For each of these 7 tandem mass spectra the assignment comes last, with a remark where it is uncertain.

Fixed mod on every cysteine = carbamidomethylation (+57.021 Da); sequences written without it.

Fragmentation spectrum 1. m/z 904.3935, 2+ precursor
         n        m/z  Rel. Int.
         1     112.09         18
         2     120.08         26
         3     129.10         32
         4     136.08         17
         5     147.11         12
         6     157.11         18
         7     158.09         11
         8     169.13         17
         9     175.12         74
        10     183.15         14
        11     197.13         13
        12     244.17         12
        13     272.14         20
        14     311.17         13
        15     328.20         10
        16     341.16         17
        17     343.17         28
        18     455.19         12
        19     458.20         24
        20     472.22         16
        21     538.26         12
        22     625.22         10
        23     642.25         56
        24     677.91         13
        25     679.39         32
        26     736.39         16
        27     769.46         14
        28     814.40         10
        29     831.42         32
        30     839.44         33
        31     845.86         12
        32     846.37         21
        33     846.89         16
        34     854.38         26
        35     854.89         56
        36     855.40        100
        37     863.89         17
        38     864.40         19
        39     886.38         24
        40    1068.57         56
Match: RADDS(ph)DPSDELPLAAR 0.90
Mods: phosphorylation on S5; Elemental formula: C70H115N22O32P; Calculated mass: 1806.7785 Da; Matched intensity: 41%; Neutral mass: 1806.772 Da
Fragment assignments:
| m/z | ion |
|---|---|
| 112.09 | R-NH3 immonium |
| 157.11 | y1-H2O+ |
| 158.09 | y1-NH3+ |
| 175.12 | y1+ |
| 343.17 | b3+ |
| 458.20 | b4+ |
| 642.25 | b6-H3PO4+ |
| 769.46 | y7+ |
| 855.40 | parent-H3PO4++ |
| 1068.57 | y10+ |

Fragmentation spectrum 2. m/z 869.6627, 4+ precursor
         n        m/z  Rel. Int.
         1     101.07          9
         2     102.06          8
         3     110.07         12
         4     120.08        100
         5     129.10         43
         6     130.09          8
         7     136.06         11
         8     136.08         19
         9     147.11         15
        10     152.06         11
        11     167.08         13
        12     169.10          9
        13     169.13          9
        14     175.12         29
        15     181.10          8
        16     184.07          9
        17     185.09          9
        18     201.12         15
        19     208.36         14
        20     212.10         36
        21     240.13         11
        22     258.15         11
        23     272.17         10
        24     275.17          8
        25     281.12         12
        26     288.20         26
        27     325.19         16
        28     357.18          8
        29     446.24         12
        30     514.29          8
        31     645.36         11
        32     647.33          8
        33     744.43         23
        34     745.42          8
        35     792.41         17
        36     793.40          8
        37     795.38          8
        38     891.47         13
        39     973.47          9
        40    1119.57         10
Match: KSNPNS(ph)PATVEPNLLEADFDDGGPSVVEQIQK 0.45 or KS(ph)NPNSPATVEPNLLEADFDDGGPSVVEQIQK 0.10
The peaks do not settle the modification site.
Neutral mass: 3474.622 Da
Fragment assignments for the leading candidate:
| m/z | ion |
|---|---|
| 101.07 | Q immonium |
| 102.06 | E immonium |
| 120.08 | F immonium |
| 129.10 | y1-H2O+ |
| 130.09 | y1-NH3+ |
| 147.11 | y1+ |
| 212.10 | internal GGP |
| 258.15 | y2-NH3+ |
| 275.17 | y2+ |
| 325.19 | internal PNL |
| 357.18 | internal VEQ |
| 514.29 | y9++ |
| 645.36 | y5+ |
| 744.43 | y6+ |

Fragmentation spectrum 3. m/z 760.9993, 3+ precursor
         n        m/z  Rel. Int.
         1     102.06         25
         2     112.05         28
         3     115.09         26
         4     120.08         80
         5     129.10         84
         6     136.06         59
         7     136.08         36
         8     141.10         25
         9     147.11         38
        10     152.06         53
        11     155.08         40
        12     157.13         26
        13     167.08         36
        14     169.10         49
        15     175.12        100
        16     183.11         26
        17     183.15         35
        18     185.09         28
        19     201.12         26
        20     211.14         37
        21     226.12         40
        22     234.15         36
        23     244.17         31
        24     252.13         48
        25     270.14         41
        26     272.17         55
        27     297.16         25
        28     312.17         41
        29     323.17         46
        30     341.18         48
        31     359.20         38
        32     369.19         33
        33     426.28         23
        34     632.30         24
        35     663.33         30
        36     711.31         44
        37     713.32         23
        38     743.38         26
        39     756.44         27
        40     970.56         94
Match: GEKADPDIAIDEVS(ph)ESGEPSR 0.60
Neutral mass: 2279.976 Da
Fragment assignments:
| m/z | ion |
|---|---|
| 102.06 | E immonium |
| 175.12 | y1+ |
| 185.09 | b4-NH3++ |
| 297.16 | b3-H2O+ |
| 359.20 | y3+ |
| 632.30 | y6+ |
| 713.32 | b7+ |

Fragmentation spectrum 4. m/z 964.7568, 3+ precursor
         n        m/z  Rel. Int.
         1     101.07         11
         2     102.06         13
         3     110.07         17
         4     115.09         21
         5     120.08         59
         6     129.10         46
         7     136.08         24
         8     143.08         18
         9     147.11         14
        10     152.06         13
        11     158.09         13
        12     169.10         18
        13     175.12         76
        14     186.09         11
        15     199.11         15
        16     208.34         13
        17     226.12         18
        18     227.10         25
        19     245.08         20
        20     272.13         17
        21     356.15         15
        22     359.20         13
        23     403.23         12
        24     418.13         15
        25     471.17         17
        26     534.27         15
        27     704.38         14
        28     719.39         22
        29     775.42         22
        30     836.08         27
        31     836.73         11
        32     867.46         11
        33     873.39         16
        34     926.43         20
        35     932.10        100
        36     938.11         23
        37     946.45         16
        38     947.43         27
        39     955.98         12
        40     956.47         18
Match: (ac)-MDEFYRPQPQRGES(ph)QMAPSFVNR 0.55
Neutral mass: 2891.249 Da
Fragment assignments:
| m/z | ion |
|---|---|
| 101.07 | Q immonium |
| 102.06 | E immonium |
| 120.08 | F immonium |
| 136.08 | Y immonium |
| 158.09 | y1-NH3+ |
| 169.10 | internal AP |
| 175.12 | y1+ |
| 226.12 | internal PQ |
| 245.08 | internal DE |
| 418.13 | b3+ |
| 719.39 | y6+ |
| 873.39 | b14-H3PO4++ |
| 932.10 | parent-H3PO4+++ |
| 947.43 | y16-H2O++ |
| 955.98 | y17-H3PO4++ |

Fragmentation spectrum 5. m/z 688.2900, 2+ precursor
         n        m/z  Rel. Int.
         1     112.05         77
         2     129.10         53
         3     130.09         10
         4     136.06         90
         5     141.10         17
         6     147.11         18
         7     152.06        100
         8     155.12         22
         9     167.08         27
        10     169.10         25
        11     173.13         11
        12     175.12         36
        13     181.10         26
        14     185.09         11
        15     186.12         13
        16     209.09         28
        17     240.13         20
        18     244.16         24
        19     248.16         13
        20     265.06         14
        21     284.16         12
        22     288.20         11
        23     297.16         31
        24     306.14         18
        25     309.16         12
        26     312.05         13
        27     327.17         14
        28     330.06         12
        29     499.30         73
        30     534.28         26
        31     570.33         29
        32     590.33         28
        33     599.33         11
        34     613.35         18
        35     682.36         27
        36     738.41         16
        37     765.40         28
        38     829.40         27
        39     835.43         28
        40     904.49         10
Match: LSTM(ox)M(ox)S(ph)NPNLR 0.98
Mods: oxidation on M4, oxidation on M5 and phosphorylation on S6; Elemental formula: C51H91N16O22PS2; Calculated mass: 1374.5673 Da; Matched intensity: 20%; Neutral mass: 1374.565 Da
Fragment assignments:
| m/z | ion |
|---|---|
| 173.13 | a2+ |
| 175.12 | y1+ |
| 284.16 | b3-H2O+ |
| 288.20 | y2+ |
| 499.30 | y4+ |
| 613.35 | y5+ |
| 682.36 | y6-H3PO4+ |
| 829.40 | y7-H3PO4+ |

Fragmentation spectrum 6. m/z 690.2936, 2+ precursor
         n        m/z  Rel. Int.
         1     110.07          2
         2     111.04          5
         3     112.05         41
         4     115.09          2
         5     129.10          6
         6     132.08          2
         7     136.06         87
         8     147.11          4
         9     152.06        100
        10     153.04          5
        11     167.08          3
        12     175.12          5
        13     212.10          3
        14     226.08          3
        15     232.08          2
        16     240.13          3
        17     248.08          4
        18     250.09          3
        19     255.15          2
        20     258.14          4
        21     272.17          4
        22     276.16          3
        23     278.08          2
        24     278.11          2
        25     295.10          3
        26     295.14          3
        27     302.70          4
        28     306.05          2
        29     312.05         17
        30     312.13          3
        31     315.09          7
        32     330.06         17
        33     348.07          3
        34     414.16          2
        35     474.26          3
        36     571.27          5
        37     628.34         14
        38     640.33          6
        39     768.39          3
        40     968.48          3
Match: SGPNGTGAPS(ph)PTEK 0.85
Mods: phosphorylation on S10; Elemental formula: C53H87N16O25P; Calculated mass: 1378.5766 Da; Matched intensity: 7%; Neutral mass: 1378.573 Da
Fragment assignments:
| m/z | ion |
|---|---|
| 129.10 | y1-H2O+ |
| 147.11 | y1+ |
| 258.14 | y2-H2O+ |
| 276.16 | y2+ |
| 474.26 | y4+ |
| 640.33 | y6-H3PO4+ |
| 768.39 | y8-H3PO4+ |

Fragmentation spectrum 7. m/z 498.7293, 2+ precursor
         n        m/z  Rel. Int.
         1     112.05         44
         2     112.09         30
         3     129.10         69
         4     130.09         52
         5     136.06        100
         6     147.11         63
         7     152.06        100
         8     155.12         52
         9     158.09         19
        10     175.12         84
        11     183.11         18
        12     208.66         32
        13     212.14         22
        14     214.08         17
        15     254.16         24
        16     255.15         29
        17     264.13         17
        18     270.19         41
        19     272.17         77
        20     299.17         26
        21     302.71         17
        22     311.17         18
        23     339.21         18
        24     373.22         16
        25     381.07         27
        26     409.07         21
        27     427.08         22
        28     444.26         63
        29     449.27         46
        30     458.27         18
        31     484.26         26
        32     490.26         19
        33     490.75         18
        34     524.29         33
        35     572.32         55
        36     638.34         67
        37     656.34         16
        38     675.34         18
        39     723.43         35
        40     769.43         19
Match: SGS(ph)LQATPR 0.80 or S(ph)GSLQATPR 0.20
The peaks do not settle the modification site.
Neutral mass: 995.444 Da
Fragment assignments for the leading candidate:
| m/z | ion |
|---|---|
| 112.09 | R-NH3 immonium |
| 158.09 | y1-NH3+ |
| 175.12 | y1+ |
| 214.08 | b3-H3PO4+ |
| 254.16 | y2-H2O+ |
| 255.15 | y2-NH3+ |
| 272.17 | y2+ |
| 373.22 | y3+ |
| 444.26 | y4+ |
| 572.32 | y5+ |

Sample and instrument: The specimen is from Neurospora crassa. Digested with trypsin. The measurements were made on Q Exactive.